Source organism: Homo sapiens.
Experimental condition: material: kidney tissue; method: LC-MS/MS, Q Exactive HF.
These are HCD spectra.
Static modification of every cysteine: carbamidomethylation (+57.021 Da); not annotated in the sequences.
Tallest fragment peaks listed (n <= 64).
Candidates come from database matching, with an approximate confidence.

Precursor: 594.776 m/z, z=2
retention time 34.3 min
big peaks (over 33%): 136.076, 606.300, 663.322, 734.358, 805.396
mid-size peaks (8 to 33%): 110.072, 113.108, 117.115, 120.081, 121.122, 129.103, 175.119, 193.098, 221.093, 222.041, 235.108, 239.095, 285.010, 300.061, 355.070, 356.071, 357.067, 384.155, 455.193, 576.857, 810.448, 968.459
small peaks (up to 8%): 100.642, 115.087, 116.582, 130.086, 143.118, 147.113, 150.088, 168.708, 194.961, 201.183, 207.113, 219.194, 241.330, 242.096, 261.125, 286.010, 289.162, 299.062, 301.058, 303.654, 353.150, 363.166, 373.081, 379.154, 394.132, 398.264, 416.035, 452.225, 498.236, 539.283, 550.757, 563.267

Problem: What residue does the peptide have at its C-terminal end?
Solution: The residue is arginine (R).

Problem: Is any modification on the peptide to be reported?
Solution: No modifications to list.

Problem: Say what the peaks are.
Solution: 175.119 y1 +R, 289.162 y3 +GG, 452.225 y4 +Y, 606.300 y6 +PG, 303.654 y6²⁺, 663.322 y7 +G, 734.358 y8 +A, 805.396 y9 +A, 968.459 y10 +Y, 221.093 b2 +GY, 384.155 b3 +Y, 455.193 b4 +A, 193.098 a2, 207.113 internal YA-CO, 235.108 internal YA, 363.166 internal YAAG, 136.076 imm Y

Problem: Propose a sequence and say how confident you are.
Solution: GYYAAGPGYGGR (very strong, 99%)

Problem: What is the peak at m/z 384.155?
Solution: The peak at m/z 384.155 is b3: the first 3 residues (GYY), charge 1+.